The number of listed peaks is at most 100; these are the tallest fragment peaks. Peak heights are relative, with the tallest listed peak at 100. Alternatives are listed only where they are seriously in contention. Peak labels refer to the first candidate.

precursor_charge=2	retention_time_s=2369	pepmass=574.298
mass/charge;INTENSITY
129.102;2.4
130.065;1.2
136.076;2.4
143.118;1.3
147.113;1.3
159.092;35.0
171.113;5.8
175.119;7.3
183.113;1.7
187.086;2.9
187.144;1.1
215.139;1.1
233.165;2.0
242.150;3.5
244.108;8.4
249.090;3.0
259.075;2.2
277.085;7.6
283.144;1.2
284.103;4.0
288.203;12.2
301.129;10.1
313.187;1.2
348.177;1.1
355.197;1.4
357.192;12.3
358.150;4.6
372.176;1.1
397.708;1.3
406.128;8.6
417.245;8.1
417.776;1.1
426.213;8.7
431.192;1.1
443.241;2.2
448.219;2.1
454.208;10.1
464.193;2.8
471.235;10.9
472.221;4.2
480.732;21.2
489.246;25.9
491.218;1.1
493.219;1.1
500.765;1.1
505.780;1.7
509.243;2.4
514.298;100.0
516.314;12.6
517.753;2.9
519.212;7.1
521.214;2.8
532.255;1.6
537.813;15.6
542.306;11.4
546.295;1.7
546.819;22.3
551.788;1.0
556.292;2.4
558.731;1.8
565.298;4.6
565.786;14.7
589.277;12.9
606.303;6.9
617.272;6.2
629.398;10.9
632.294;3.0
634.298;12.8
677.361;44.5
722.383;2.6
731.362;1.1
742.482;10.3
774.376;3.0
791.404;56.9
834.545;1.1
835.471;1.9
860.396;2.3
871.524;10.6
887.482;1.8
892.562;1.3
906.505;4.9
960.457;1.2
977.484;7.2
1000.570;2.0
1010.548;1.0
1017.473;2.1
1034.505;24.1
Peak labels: 175.119 y1+ +R, 288.203 y2+ +I, 417.245 y3+ +E, 514.298 y4+ +P, 677.361 y5+ +Y, 791.404 y6+ +N, 977.484 y7+ +W, 489.246 y7++, 1034.505 y8+ +G, 517.753 y8++, 171.113 b2+ +LG, 357.192 b3+ +W, 471.235 b4+ +N, 634.298 b5+ +Y, 860.396 b7+ +PE, 774.376 y6-NH3+, 960.457 y7-NH3+, 480.732 y7-NH3++, 1017.473 y8-NH3+, 509.243 y8-NH3++, 454.208 b4-NH3+, 617.272 b5-NH3+, 143.118 a2+, 443.241 a4+, 606.303 a5+, 565.298 prec-H2O++, 565.786 prec-NH3++, 244.108 GW internal, 301.129 WN internal, 358.150 GWN internal, 464.193 WNY internal, 521.214 GWNY internal, 136.076 imm(Y), 159.092 imm(W)
Peptide: LGWNYPEIR (99%)
Share of listed intensity explained: 69% | Cleavages seen: 8 of 8 | Residues the ladder does not order: none

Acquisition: Sample conditions: run type: standard. Tandem mass spectra were obtained by HCD. These are synthetic peptides, not a digest.